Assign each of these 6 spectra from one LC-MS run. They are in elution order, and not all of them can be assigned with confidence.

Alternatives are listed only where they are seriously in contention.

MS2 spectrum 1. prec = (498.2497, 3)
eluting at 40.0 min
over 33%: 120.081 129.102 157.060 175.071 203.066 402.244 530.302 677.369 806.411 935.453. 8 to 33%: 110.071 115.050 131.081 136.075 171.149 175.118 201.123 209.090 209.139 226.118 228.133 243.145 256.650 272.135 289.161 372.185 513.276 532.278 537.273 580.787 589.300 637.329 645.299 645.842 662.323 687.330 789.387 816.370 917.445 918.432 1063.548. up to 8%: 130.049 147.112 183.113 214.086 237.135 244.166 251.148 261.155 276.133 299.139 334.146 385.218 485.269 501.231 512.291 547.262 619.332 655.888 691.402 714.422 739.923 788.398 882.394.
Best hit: SDINKEEFQLNR
Certainty: very high, 99%
Neutral mass: 1491.727 Da
Ions assigned: immonium F at 120.08, y3 at 402.24, y7 at 935.45, y4 at 530.30, y6 at 806.41, a2 at 175.07, b2 at 203.07, y5 at 677.37, y1 at 175.12, y2 at 289.16, y4-NH3 at 513.28, y8(2+) at 532.28, y9(2+) at 589.30, b7 at 816.37, internal NK at 243.15, y9-NH3(2+) at 580.79, y7-NH3 at 918.43, y2-NH3 at 272.14, y6-NH3 at 789.39, internal IN at 228.13, internal NKE at 372.19, y8 at 1063.55, y7-H2O at 917.45, b6 at 687.33, y10-NH3(2+) at 637.33, y10(2+) at 645.84, internal NKEE at 501.23, y6-H2O at 788.40, y4-H2O at 512.29, internal FQ at 276.13, y3-NH3 at 385.22, internal INKE at 485.27

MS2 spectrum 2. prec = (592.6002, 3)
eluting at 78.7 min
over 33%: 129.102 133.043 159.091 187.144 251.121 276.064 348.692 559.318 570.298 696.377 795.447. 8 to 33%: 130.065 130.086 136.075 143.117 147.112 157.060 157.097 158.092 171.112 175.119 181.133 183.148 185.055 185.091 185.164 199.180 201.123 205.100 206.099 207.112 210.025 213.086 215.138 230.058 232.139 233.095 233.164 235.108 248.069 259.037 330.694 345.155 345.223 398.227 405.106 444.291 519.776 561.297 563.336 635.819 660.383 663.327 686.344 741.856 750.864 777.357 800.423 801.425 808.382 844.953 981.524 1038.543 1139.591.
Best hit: C[+57.0215]N[+0.9840]ETMTGWVHDVLGR
Certainty: very high, 99%
Neutral mass: 1774.779 Da
Ions assigned: y6 at 696.38, y5 at 559.32, b2 at 276.06, y7 at 795.45, y10(2+) at 570.30, a1 at 133.04, immonium W at 159.09, y6(2+) at 348.69, y9 at 1038.54, y11(2+) at 635.82, y9(2+) at 519.78, y4 at 444.29, y1 at 175.12, y12(2+) at 686.34, y10 at 1139.59, b3 at 405.11, b2-NH3 at 259.04, y8 at 981.52, internal LG-CO at 143.12, y13-H2O(2+) at 741.86, y14(2+) at 808.38, y13(2+) at 750.86, y3 at 345.22, y7(2+) at 398.23, y10-H2O(2+) at 561.30, internal TM-CO at 205.10, a2 at 248.07, y2 at 232.14, y1-NH3 at 158.09, internal LG at 171.11, internal TGW at 345.16, internal TM at 233.10

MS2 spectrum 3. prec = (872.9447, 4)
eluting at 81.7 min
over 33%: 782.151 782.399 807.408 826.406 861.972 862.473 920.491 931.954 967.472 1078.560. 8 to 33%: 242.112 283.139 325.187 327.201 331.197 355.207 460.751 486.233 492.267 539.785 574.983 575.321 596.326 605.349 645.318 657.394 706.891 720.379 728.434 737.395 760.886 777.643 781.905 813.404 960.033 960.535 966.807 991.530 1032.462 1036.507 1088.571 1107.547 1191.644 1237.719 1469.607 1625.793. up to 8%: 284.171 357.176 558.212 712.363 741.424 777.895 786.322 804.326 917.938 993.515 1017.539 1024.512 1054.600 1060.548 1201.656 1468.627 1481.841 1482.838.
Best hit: [+42.0106]-HGKKVADALTNAVAHVDDMPNALSALSDLHAHK
Certainty: high, 90%
Neutral mass: 3487.750 Da
Ions assigned: y10 at 1078.56, y18(2+) at 967.47, y7 at 807.41, y8 at 920.49, y9 at 991.53, y18(3+) at 645.32, y11 at 1191.64, y11(2+) at 596.33, internal PNA at 283.14, y6 at 720.38, y10(2+) at 539.79, y4 at 492.27, y5 at 605.35, y3 at 355.21, y14(2+) at 737.40, y8(2+) at 460.75, y10-H2O at 1060.55, internal VADA at 357.18, y2 at 284.17, y17(2+) at 917.94

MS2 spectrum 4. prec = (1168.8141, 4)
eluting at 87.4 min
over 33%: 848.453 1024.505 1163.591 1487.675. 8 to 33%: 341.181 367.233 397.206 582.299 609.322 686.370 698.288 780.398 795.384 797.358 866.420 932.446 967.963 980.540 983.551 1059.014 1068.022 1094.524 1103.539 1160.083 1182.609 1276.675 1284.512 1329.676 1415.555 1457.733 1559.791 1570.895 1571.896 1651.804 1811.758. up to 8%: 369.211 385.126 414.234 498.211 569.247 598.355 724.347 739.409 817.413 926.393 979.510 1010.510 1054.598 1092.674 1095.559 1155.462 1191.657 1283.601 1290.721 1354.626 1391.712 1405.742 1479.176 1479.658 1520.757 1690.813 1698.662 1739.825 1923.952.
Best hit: [+42.0106]-KLKEC[+57.0215]C[+57.0215]EKPLLEKSHC[+57.0215]IAEVENDEMPADLPSLAADFVESK
Certainty: high, 90%
Neutral mass: 4671.227 Da
Ions assigned: y11 at 1163.59, y27(2+) at 1487.68, y15 at 1559.79, y18(2+) at 967.96, b27(3+) at 1094.52, y15(2+) at 780.40, y12 at 1276.68, y8 at 866.42, y5 at 609.32, y11(2+) at 582.30, y7 at 795.38, internal PADL at 397.21, y27-NH3(2+) at 1479.18, y13 at 1391.71, internal SHC[+57.0215]I at 498.21, internal PSLA at 369.21, y6 at 724.35, y9 at 979.51, y16 at 1690.81, internal SHC[+57.0215] at 385.13

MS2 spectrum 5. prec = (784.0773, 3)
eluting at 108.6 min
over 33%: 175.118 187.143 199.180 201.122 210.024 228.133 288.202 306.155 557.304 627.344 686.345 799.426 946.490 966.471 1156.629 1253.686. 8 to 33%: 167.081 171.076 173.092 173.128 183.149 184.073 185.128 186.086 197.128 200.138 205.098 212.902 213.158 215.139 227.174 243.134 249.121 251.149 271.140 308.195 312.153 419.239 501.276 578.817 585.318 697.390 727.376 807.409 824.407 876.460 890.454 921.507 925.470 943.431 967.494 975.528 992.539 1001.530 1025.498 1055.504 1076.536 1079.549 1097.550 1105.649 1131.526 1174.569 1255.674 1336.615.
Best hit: GGLIFN[+0.9840]SYMLPPLFLEPGDLR
Certainty: moderate, 65%
Close rivals: GGLIFNSYMLPPLFLEPGDLR picked at isotope +1 (very low, 25%)
Either deamidation, or the instrument picked a heavier isotope.
Neutral mass: 2349.210 Da
Ions assigned, taking the likeliest candidate: y2 at 288.20, y5 at 557.30, y11(2+) at 627.34, b3 at 228.13, y7 at 799.43, y11 at 1253.69, y10 at 1156.63, y8 at 946.49, internal LI-CO at 199.18, y6 at 686.35, y1 at 175.12, internal LE-CO at 215.14, internal LPP at 308.20, internal PPLFLE at 697.39, internal LE at 243.13, y10(2+) at 578.82, internal LI at 227.17, a3 at 200.14

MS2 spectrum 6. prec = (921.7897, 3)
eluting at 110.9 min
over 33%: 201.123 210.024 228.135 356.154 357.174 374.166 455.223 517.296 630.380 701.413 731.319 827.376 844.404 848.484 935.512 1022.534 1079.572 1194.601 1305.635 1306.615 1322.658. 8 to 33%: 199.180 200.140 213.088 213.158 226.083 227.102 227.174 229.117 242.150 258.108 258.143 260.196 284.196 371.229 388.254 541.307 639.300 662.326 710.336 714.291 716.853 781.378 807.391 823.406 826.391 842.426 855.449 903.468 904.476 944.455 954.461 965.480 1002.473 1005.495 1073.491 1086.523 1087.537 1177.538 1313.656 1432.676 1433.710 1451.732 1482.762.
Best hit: SANTVEEIIENLQQDGSSFALEQLK
Certainty: very high, 99%
Neutral mass: 2762.347 Da
Ions assigned: y11 at 1194.60, y10 at 1079.57, y12 at 1322.66, y12-NH3 at 1305.64, y4 at 517.30, b5-H2O at 455.22, y8 at 935.51, y6 at 701.41, b8 at 844.40, b8-NH3 at 827.38, internal IEN at 357.17, b7 at 731.32, y7 at 848.48, y5 at 630.38, internal TV at 201.12, b4-H2O at 356.15, b4 at 374.17, internal NL at 228.14, y2 at 260.20, internal LQ at 242.15, b8-H2O at 826.39, y3 at 388.25, internal VE at 229.12, internal EQ at 258.11, y13-H2O(2+) at 716.85, b7-NH3 at 714.29, b12 at 1313.66, internal II-CO at 199.18, internal II at 227.17, y3-NH3 at 371.23, internal NL-CO at 200.14, b10 at 1086.52

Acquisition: Derived from Homo sapiens. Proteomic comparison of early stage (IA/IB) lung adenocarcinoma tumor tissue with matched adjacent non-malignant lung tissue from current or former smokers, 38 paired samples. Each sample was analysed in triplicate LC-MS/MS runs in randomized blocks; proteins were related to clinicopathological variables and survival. The sample: material: lung tissue; clinical group: adjacent non-malignant lung tissue; method: nanoLC-MS/MS, Q Exactive Plus, data-dependent, label-free. Fragmentation was done with HCD.